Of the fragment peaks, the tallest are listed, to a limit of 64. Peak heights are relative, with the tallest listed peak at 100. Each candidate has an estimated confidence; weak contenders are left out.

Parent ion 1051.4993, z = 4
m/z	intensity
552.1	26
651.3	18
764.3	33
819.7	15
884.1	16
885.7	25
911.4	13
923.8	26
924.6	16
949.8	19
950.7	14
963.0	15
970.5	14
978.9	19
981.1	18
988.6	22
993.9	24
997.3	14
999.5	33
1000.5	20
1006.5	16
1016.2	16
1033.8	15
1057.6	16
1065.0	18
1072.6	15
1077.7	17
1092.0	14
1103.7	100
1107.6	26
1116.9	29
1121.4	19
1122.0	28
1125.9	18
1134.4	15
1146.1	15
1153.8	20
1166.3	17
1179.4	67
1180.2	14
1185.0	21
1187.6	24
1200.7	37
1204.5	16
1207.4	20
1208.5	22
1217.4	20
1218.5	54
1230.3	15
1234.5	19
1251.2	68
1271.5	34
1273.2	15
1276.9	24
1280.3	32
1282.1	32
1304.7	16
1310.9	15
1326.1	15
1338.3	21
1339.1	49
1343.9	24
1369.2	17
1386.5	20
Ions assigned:
| m/z | ion |
|---|---|
| 552.1 | y4 |
| 651.3 | y5 +V |
| 764.3 | y6 +L |
| 911.4 | y7 +F |
| 1103.7 | y19++ |
| 1217.4 | y21++ +EV |
| 1282.1 | y22++ +E |
| 1339.1 | y23++ +I |
| 949.8 | b17++ |
| 999.5 | b18++ +V |
| 1179.4 | b21++ +DED |
| 1251.2 | b23++ +GS |
Peptide matches:
#1 MLGQTPTKEELDAIIEEVDEDGSGTIDFEEFLVMM(ox)VR | 0.45
#2 MLGQTPTKEELDAIIEEVDEDGSGTIDFEEFLVM(ox)MVR | 0.45
The fragments leave the site open.
Measured neutral mass: 4201.968 Da

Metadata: Digested with trypsin. Method used for fragmentation: CID. Fragments were measured at unit resolution, so match them within 0.5 m/z.